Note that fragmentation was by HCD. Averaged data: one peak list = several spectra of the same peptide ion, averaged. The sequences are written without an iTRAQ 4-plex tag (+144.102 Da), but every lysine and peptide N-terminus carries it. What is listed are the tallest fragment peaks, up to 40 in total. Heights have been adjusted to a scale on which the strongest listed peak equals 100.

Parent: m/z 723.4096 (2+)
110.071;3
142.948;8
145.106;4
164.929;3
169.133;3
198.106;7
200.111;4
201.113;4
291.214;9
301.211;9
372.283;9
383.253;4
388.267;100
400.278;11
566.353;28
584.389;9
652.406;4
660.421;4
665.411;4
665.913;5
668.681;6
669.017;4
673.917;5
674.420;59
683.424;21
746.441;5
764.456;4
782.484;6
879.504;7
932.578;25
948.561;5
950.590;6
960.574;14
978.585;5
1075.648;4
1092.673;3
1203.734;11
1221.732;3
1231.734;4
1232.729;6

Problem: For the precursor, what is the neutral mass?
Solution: The expression (m/z − 1.00728) × 2 evaluates to 1444.805 Da.

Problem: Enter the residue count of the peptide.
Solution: 10 residues long.

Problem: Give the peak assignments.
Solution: 145.106 [tag ion], 291.214 [y1], 301.211 [b1], 372.283 [a2], 383.253 [b2-NH3], 388.267 [y2], 400.278 [b2], 566.353 [b4-H3PO4], 584.389 [y4], 674.420 [precursor-H3PO4²⁺], 764.456 [b6-H3PO4], 782.484 [y6], 948.561 [y8-H3PO4], 960.574 [b8-H3PO4]

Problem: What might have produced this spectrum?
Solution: RVPS(+79.97)PTPVPK
Confidence: 98%
Alternative assignments: none in contention

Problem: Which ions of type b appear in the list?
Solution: b1 and b2.

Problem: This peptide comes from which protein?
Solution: Serine/arginine repetitive matrix protein 2 (Srrm2, Q8BTI8), residues 2532 to 2541.

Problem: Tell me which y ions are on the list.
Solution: y1, y2, y4 and y6.

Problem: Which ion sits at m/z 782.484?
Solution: The annotation at m/z 782.484 is y6, which stands for the last 6 residues (PTPVPK), charge 1+.